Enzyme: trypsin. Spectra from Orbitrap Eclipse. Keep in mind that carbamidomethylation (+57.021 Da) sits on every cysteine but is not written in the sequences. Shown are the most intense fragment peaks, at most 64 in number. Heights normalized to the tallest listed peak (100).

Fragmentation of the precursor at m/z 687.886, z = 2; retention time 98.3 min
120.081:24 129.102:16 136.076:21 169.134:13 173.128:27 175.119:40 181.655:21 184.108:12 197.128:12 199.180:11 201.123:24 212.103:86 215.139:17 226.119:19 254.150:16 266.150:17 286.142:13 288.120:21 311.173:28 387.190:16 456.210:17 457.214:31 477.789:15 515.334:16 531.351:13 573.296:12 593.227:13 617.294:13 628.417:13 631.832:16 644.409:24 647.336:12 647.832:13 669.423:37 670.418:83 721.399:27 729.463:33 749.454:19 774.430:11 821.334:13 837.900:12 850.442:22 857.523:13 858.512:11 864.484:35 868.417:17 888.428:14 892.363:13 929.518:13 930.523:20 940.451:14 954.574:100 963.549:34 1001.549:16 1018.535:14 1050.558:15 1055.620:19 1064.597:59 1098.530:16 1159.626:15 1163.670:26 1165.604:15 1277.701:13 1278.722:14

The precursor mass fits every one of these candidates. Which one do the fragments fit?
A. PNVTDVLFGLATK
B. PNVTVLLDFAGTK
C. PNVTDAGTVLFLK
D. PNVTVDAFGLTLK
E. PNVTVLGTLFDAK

D. Matching the b and y ions to the spectrum gives 7 for A, 7 for B, 6 for C, 9 for D and 7 for E.

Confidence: 0.99
Peak labels:
ion	m/z
y5	531.351
y7	749.454
y8	864.484
y9	963.549
y10	1064.597
y11	1163.670
y12	1277.701
b2	212.103
b3	311.173
y1-H2O	129.102
a2	184.108
internal VDA	286.142
internal TVDA	387.190
immonium F	120.081